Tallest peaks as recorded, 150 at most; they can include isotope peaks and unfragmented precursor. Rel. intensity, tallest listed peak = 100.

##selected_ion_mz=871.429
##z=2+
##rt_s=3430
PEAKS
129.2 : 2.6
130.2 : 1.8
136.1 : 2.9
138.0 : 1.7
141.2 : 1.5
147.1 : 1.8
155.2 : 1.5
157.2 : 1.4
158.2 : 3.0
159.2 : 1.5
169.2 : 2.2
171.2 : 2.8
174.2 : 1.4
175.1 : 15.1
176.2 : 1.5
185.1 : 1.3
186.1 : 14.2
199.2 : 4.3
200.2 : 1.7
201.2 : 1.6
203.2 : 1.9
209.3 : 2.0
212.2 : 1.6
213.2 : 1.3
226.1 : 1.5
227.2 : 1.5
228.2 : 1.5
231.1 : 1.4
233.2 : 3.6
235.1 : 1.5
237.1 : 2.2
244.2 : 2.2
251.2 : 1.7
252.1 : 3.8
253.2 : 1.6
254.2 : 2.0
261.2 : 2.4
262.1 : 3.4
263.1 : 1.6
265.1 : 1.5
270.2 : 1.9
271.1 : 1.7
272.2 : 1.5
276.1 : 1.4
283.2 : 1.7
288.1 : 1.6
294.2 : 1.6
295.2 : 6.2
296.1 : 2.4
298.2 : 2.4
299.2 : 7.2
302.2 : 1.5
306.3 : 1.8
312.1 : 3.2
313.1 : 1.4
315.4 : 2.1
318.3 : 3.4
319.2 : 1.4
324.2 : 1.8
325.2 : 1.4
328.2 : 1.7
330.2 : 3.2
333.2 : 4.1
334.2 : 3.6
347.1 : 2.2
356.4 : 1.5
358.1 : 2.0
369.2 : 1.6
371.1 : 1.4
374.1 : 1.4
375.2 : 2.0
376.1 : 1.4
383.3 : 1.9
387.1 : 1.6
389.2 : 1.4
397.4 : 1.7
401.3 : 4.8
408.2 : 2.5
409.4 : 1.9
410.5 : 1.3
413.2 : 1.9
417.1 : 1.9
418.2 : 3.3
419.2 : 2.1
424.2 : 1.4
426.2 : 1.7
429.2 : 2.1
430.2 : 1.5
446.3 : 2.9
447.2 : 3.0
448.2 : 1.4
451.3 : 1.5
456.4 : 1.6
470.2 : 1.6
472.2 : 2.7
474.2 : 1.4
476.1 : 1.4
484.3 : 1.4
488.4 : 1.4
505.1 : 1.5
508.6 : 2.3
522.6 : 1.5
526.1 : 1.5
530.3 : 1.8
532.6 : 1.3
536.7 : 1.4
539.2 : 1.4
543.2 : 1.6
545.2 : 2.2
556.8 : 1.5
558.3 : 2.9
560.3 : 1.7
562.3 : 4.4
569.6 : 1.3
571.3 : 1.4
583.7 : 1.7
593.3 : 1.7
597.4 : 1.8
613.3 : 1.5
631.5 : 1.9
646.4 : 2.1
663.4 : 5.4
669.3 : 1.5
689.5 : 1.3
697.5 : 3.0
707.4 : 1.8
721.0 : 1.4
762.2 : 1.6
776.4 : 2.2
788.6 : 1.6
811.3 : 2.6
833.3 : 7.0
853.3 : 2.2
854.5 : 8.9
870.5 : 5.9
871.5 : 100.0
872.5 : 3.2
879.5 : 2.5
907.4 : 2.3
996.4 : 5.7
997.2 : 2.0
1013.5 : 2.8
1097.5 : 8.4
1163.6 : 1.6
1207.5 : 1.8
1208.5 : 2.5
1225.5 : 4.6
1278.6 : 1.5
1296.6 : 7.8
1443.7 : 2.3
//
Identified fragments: 175.1 [y1]; 418.2 [y3]; 505.1 [y4]; 562.3 [y5]; 663.4 [y6]; 776.4 [y7]; 833.3 [y8]; 996.4 [y9]; 1097.5 [y10]; 1225.5 [y11]; 1296.6 [y12]; 1443.7 [y13]; 186.1 [b2]; 299.2 [b3]; 446.3 [b4]; 545.2 [y5-NH3]; 1207.5 [y11-H2O]; 1208.5 [y11-NH3]; 1278.6 [y12-H2O]; 429.2 [b4-NH3]; 1163.6 [b11-NH3]; 136.1 [immonium Y]
Suggested sequence: ANLFAQTYGLTGSQDR 0.99
PTMs: none
Chemical formula: C75H116N22O26
Intensity explained: 23%
Species: Homo sapiens
Precursor neutral mass: 1740.843 Da
Termini: one end was not made by the enzyme
Order not shown by the fragments: A1-N2, Q14-D15

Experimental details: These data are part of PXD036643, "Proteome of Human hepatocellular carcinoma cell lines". Sample from Homo sapiens. Sample conditions: run type: fraction series; strain: HCCLM3; material: cultured cells; health: hepatocellular carcinoma; medium: DMEM with 10% fetal bovine serum; extract: whole-cell lysate tryptic peptides, high-pH reversed-phase fractionated; fraction: 5. Peptides were produced with trypsin as the protease. Precursors were fragmented using HCD; instrument: Q Exactive HF. Fragment tolerance: 0.5 m/z.